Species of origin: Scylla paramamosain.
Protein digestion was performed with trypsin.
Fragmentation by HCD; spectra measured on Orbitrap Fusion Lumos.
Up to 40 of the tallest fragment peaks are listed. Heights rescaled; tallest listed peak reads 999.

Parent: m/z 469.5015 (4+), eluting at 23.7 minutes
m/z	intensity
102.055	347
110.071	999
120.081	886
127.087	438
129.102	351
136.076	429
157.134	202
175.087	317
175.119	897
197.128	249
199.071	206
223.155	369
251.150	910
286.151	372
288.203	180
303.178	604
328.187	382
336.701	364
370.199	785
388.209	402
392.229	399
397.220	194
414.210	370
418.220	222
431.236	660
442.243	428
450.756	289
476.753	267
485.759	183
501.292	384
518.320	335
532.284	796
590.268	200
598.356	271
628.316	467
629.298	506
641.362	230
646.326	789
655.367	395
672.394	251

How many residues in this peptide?
15 residues.

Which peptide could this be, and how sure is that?
HLHLK[+43.0058]LDSELNTQQR
Reliability: 0.90

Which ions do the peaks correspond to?
Imm-H = 110.071 | b(2) = 251.150 | y(1) = 175.119 | y(4) = 532.284 | y(5) = 646.326 | b(3)-H2O = 370.199 | y(3) = 431.236 | y(2) = 303.178 | y(5)-NH3 = 629.298 | y(5)-H2O = 628.316 | b(7)-NH3²⁺ = 442.243 | b(3) = 388.209 | b(5)-NH3 = 655.367 | b(4) = 501.292 | b(5)-NH3²⁺ = 328.187 | y(2)-NH3 = 286.151 | y(3)-NH3 = 414.210 | a(2) = 223.155 | b(5)²⁺ = 336.701 | Imm-E = 102.055 | b(7)²⁺ = 450.756 | b(5) = 672.394 | b(8)-NH3²⁺ = 485.759

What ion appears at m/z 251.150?
The peak at m/z 251.150 is assigned to b(2), which represents the first 2 residues (HL), charge 1+.

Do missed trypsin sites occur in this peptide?
No site was missed.